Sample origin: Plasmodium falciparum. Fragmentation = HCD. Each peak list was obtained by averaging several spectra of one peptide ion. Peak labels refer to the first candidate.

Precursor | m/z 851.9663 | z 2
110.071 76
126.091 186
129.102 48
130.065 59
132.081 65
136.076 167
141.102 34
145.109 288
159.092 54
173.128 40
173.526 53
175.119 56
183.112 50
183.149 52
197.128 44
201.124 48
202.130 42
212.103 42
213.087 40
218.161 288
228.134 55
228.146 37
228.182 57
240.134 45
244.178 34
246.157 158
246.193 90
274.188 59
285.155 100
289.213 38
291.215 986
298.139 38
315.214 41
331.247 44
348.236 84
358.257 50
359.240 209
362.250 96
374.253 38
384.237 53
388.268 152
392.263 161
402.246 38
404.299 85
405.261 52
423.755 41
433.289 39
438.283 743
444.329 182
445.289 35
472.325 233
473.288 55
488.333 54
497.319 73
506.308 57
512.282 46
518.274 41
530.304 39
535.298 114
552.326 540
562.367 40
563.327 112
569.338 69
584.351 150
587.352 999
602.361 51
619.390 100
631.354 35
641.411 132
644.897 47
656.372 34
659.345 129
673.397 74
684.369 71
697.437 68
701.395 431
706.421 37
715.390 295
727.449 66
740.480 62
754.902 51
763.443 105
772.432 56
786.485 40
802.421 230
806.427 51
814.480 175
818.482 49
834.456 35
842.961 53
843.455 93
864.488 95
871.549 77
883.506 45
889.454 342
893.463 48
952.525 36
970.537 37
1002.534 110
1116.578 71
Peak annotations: y1 291.215; y2 438.283; y3 552.326; y4 715.390; y5 802.421; y6 889.454; y7 1002.534; y8 1116.578; b1 246.157; b2 359.240; b3 472.325; b4 587.352; b5 701.395; b6 814.480; y1-NH3 274.188; y3-NH3 535.298; b4-H2O 569.338; b5-NH3 684.369; b7-H2O 883.506; b8-H2O 970.537; a1 218.161; a2 331.247; a3 444.329; a5 673.397; a6 786.485; parent-H2O++ 842.961; parent-NH3++ 843.455; int(LS-CO) 173.128; int(LS-H2O) 183.112; int(LS) 201.124; int(NL) 228.134; imm Y 136.076; whole tag 145.109
Sequence: (+144.10)-TLLDNLSSYNFK(+144.10)
Match probability: 99%
Close rivals: nothing close
Monoisotopic mass: 1701.9181 Da | Bond coverage: 11 of 11